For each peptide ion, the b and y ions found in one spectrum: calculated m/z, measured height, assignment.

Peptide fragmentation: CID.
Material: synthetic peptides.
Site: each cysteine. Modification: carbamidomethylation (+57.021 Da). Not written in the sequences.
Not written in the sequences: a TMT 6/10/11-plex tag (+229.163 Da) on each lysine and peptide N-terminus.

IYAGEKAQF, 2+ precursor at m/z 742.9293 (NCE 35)
m/z 343.254 (380) (b1)
m/z 506.318 (290) (b2)
m/z 560.842 (300) (b6(2+))
m/z 571.806 (10) (y8(2+))
m/z 577.355 (250) (b3)
m/z 596.361 (539) (b7(2+))
m/z 634.376 (80) (b4)
m/z 660.390 (999) (b8(2+))
m/z 722.440 (240) (y4)
m/z 763.419 (200) (b5)
m/z 851.482 (60) (y5)
m/z 908.504 (410) (y6)
m/z 979.541 (380) (y7)
m/z 1120.677 (30) (b6)
m/z 1142.604 (789) (y8)
m/z 1191.714 (30) (b7)

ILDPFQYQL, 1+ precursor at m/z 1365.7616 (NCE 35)
m/z 456.338 (40) (b2)
m/z 571.365 (999) (b3)
m/z 668.418 (10) (b4)
m/z 795.404 (170) (y6)
m/z 815.486 (150) (b5)
m/z 910.430 (30) (y7)
m/z 943.545 (340) (b6)
m/z 1023.515 (40) (y8)
m/z 1106.608 (400) (b7)
m/z 1234.667 (559) (b8)

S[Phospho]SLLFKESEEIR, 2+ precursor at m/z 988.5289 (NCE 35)
m/z 288.203 (300) (y2)
m/z 381.685 (30) (y6(2+))
m/z 397.169 (200) (b1)
m/z 417.246 (320) (y3)
m/z 484.201 (40) (b2)
m/z 546.288 (220) (y4)
m/z 560.314 (460) (y7(2+))
m/z 597.285 (200) (b3)
m/z 607.851 (110) (b6(2+))
m/z 633.320 (999) (y5)
m/z 633.848 (220) (y8(2+))
m/z 672.372 (60) (b7(2+))
m/z 690.390 (130) (y9(2+))
m/z 710.369 (270) (b4)
m/z 715.888 (230) (b8(2+))
m/z 746.932 (120) (y10(2+))
m/z 762.363 (390) (y6)
m/z 780.410 (90) (b9(2+))
m/z 790.448 (999) (y11(2+))
m/z 844.931 (220) (b10(2+))
m/z 857.437 (769) (b5)
m/z 901.473 (460) (b11(2+))
m/z 1119.621 (450) (y7)
m/z 1214.695 (140) (b6)
m/z 1266.689 (529) (y8)
m/z 1343.738 (290) (b7)
m/z 1379.773 (330) (y9)
m/z 1430.770 (40) (b8)
m/z 1492.857 (160) (y10)
m/z 1559.812 (180) (b9)
m/z 1579.889 (360) (y11)
m/z 1688.855 (280) (b10)
m/z 1801.939 (170) (b11)

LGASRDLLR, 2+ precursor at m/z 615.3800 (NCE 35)
m/z 175.119 (100) (y1)
m/z 288.203 (120) (y2)
m/z 343.254 (30) (b1)
m/z 380.227 (80) (y6(2+))
m/z 400.276 (10) (b2)
m/z 401.287 (100) (y3)
m/z 415.746 (999) (y7(2+))
m/z 444.257 (40) (y8(2+))
m/z 471.313 (50) (b3)
m/z 471.782 (170) (b7(2+))
m/z 516.314 (20) (y4)
m/z 528.324 (10) (b8(2+))
m/z 558.345 (40) (b4)
m/z 714.446 (10) (b5)
m/z 829.473 (709) (b6)
m/z 830.484 (190) (y7)
m/z 942.557 (979) (b7)
m/z 1055.641 (909) (b8)

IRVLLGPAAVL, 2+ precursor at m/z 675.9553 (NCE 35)
m/z 441.310 (10) (b6(2+))
m/z 489.837 (40) (b7(2+))
m/z 525.355 (240) (b8(2+))
m/z 527.319 (20) (y6)
m/z 560.874 (999) (b9(2+))
m/z 610.408 (749) (b10(2+))
m/z 711.508 (20) (b4)
m/z 824.592 (60) (b5)
m/z 881.613 (30) (b6)
m/z 1008.656 (10) (y10)
m/z 1049.703 (30) (b8)
m/z 1120.740 (80) (b9)

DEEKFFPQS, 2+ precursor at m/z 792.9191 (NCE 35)
m/z 331.161 (190) (y3)
m/z 345.197 (100) (b1)
m/z 474.240 (70) (b2)
m/z 478.230 (60) (y4)
m/z 480.774 (100) (b4(2+))
m/z 554.308 (390) (b5(2+))
m/z 556.303 (10) (y7(2+))
m/z 603.282 (110) (b3)
m/z 625.298 (30) (y5)
m/z 627.842 (999) (b6(2+))
m/z 676.369 (200) (b7(2+))
m/z 740.398 (709) (b8(2+))
m/z 960.540 (70) (b4)
m/z 982.556 (90) (y6)
m/z 1107.609 (180) (b5)
m/z 1111.599 (100) (y7)
m/z 1240.641 (80) (y8)
m/z 1254.677 (559) (b6)

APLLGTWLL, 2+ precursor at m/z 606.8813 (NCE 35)
m/z 245.186 (277) (y2)
m/z 431.265 (166) (y3)
m/z 511.344 (111) (b3)
m/z 532.313 (610) (y4)
m/z 589.334 (999) (y5)
m/z 624.428 (55) (b4)
m/z 702.419 (111) (y6)
m/z 782.497 (166) (b6)
m/z 968.577 (666) (b7)

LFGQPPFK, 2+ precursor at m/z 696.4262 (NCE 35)
m/z 343.254 (160) (b1)
m/z 359.228 (30) (y4(2+))
m/z 376.276 (80) (y1)
m/z 490.323 (120) (b2)
m/z 523.344 (40) (y2)
m/z 547.344 (120) (b3)
m/z 620.397 (140) (y3)
m/z 675.403 (839) (b4)
m/z 717.450 (999) (y4)
m/z 772.456 (20) (b5)
m/z 845.508 (20) (y5)
m/z 902.530 (140) (y6)
m/z 1016.577 (40) (b7)
m/z 1049.598 (180) (y7)

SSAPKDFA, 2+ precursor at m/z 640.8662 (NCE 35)
m/z 317.202 (30) (b1)
m/z 404.234 (50) (b2)
m/z 465.295 (50) (b5(2+))
m/z 475.271 (80) (b3)
m/z 522.808 (999) (b6(2+))
m/z 596.342 (150) (b7(2+))
m/z 806.461 (140) (y5)
m/z 877.498 (40) (y6)
m/z 964.530 (50) (y7)

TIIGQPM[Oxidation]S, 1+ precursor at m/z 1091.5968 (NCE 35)
m/z 331.218 (20) (b1)
m/z 350.138 (20) (y3)
m/z 444.302 (80) (b2)
m/z 557.386 (170) (b3)
m/z 614.407 (90) (b4)
m/z 742.466 (999) (b5)
m/z 761.386 (20) (y7)
m/z 839.519 (20) (b6)
m/z 986.554 (80) (b7)

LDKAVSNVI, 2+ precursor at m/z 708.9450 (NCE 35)
m/z 343.254 (30) (b1)
m/z 443.792 (150) (b4(2+))
m/z 458.281 (250) (b2)
m/z 493.326 (300) (b5(2+))
m/z 536.842 (120) (b6(2+))
m/z 537.821 (50) (y8(2+))
m/z 593.863 (999) (b7(2+))
m/z 643.398 (859) (b8(2+))
m/z 815.539 (20) (b3)
m/z 886.576 (40) (b4)
m/z 959.609 (190) (y7)
m/z 985.645 (60) (b5)
m/z 1072.677 (20) (b6)
m/z 1074.636 (50) (y8)
m/z 1186.720 (20) (b7)